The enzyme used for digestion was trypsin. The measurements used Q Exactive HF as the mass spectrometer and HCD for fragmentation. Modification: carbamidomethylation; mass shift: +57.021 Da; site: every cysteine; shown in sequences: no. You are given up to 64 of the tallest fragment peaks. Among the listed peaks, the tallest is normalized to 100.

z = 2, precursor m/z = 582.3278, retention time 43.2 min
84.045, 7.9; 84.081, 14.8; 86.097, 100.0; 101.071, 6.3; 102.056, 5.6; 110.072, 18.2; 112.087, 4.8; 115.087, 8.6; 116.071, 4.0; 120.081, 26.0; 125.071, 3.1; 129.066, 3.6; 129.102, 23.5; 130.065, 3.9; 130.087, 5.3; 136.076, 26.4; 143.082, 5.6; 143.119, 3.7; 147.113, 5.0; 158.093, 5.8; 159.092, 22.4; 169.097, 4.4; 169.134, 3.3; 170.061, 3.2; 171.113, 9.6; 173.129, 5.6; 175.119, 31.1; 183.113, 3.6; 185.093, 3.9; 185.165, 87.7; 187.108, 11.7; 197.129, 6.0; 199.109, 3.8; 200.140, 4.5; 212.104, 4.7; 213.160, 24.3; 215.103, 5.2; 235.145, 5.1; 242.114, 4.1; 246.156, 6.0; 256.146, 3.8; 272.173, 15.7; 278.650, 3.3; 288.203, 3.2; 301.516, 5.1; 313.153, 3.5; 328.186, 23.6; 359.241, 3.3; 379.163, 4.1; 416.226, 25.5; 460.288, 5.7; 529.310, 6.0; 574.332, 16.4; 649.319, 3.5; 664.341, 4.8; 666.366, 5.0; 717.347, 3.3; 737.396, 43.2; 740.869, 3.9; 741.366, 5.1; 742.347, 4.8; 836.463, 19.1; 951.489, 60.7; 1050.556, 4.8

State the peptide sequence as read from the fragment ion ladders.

The neutral mass calculated from the precursor m/z 582.3278 and charge 2+ is 1162.641 Da.

y series read C-terminus first; origin at water plus a proton (19.018):
y1 175.119: +156.101 = R
y2 246.156: +71.037 = A
y3 359.241: +113.085 = L/I
y4 460.288: +101.047 = T
y5 574.332: +114.044 = N
y6 737.396: +163.064 = Y
y7 836.463: +99.067 = V
y8 951.489: +115.026 = D
y9 1050.556: +99.067 = V
Intact peptide (MH+) less the final y ion: 113.09 = L/I

With a proton (1.007) as the starting point, the b ladder from the N-terminus reads:
b2 213.160: +212.153 = a mass that would fit L/I + V
b3 328.186: +115.026 = D

For the matched peptide, LVDVYNTLAR, the calculated mass is 1162.635 Da. Note that the steps do not separate L from I.

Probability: 99%
Ions assigned: 86.10 [immonium L/I], 112.09 [immonium R-NH3], 136.08 [immonium Y], 158.09 [y1-NH3], 175.12 [y1], 185.17 [a2], 187.11 [int VD-CO], 213.16 [b2], 215.10 [int VD], 246.16 [y2], 328.19 [b3], 359.24 [y3], 379.16 [int YNT], 460.29 [y4], 574.33 [y5], 737.40 [y6], 836.46 [y7], 951.49 [y8], 1050.56 [y9]